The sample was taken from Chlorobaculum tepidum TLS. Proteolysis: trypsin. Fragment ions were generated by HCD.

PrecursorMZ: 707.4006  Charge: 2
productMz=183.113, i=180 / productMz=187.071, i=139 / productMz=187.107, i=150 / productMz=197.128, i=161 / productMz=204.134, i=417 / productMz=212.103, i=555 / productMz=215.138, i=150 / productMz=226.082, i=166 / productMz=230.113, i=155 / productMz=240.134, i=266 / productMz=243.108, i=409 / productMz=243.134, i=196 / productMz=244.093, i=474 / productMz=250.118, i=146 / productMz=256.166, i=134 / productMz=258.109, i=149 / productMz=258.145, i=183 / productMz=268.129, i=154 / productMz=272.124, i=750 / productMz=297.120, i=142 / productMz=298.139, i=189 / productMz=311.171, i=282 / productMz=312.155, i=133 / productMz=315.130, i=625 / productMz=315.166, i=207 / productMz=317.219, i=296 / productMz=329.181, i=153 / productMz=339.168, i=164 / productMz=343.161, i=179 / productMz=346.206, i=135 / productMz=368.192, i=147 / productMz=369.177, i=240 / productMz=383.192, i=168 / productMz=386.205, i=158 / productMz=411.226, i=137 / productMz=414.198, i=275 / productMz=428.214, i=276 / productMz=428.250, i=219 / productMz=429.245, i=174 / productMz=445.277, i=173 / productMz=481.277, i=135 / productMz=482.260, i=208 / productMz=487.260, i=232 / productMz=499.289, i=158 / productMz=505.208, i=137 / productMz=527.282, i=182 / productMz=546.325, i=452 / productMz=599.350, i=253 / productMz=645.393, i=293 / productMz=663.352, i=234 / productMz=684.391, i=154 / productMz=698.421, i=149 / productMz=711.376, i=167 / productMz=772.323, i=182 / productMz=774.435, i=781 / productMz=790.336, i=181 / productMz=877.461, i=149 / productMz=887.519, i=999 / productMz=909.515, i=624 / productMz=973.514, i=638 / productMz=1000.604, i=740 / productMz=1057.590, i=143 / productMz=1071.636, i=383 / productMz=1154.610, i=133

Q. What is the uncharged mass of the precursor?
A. Neutral mass = 2 × (m/z − 1.00728) = 1412.787 Da.

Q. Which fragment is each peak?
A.
187.11 y2-NH3
204.13 y2
244.09 int. GDA
256.17 int. AAL
258.11 int. DAA
272.12 b3
311.17 int. VTQ-H2O
315.13 int. GDAA
315.17 a4
317.22 y3
329.18 int. VTQ
343.16 b4
386.21 a5
414.20 b5
428.25 y4-NH3
445.28 y4
499.29 a6
527.28 b6
546.33 y5
645.39 y6
774.44 y7
887.52 y8
1000.60 y9
1071.64 y10

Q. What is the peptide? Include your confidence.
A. VGDAALLEVTQIGK, confident
Probable second peptide in the scan: NGAFDPSTIGSVPNVGLM(+15.99)AQK (3+), giving b3 243.11, y3 346.21, b5 505.21, y6 663.35, b8 790.34, y9 973.51